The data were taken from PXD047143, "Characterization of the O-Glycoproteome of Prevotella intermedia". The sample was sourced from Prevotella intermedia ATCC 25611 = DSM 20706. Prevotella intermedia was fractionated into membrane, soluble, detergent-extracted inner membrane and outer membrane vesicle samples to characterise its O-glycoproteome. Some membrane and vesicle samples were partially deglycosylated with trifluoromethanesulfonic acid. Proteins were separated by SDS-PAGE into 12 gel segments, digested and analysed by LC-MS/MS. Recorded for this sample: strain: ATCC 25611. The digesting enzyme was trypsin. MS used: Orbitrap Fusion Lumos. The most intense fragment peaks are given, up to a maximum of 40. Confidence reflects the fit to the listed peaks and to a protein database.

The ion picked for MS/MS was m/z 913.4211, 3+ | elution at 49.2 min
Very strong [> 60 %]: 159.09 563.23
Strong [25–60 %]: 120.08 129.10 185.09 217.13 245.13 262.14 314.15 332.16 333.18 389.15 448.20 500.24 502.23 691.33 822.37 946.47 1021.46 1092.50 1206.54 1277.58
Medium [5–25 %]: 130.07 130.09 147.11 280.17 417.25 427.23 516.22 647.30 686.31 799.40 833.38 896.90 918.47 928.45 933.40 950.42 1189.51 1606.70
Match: FPSISDWIWSNQANAAQMKN[Deamidated]DADK, probability 90%
PTMs: deamidation on N20; Chemical formula: C120H176N32O40S; Monoisotopic mass: 2737.2442 Da; Mass error: -1.0 ppm; Matched intensity: 94%; Bond coverage: 18 of 23; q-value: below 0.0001; Neutral mass: 2737.241 Da; Order not fixed by the main ion series: F1-P2, I4-D6, S10-Q12
Assigned peaks:
m/z 120.08: F immonium
m/z 129.10: y1-H2O+
m/z 130.09: y1-NH3+
m/z 147.11: y1+
m/z 159.09: W immonium
m/z 185.09: internal PS
m/z 217.13: a2+
m/z 245.13: b2+
m/z 262.14: y2+
m/z 314.15: b3-H2O+
m/z 332.16: b3+
m/z 333.18: y3+
m/z 389.15: internal SDW
m/z 427.23: b4-H2O+
m/z 448.20: y4+
m/z 500.24: internal PSISD
m/z 502.23: y9-H2O++
m/z 516.22: internal WSNQ
m/z 563.23: y5+
m/z 647.30: b6+
m/z 686.31: internal PSISDW
m/z 691.33: y6+
m/z 822.37: y7+
m/z 833.38: b7+
m/z 896.90: y16++
m/z 918.47: a8+
m/z 928.45: b8-H2O+
m/z 933.40: y8-NH3+
m/z 946.47: b8+
m/z 950.42: y8+
m/z 1021.46: y9+
m/z 1092.50: y10+
m/z 1189.51: y11-NH3+
m/z 1206.54: y11+
m/z 1277.58: y12+
m/z 1606.70: y15+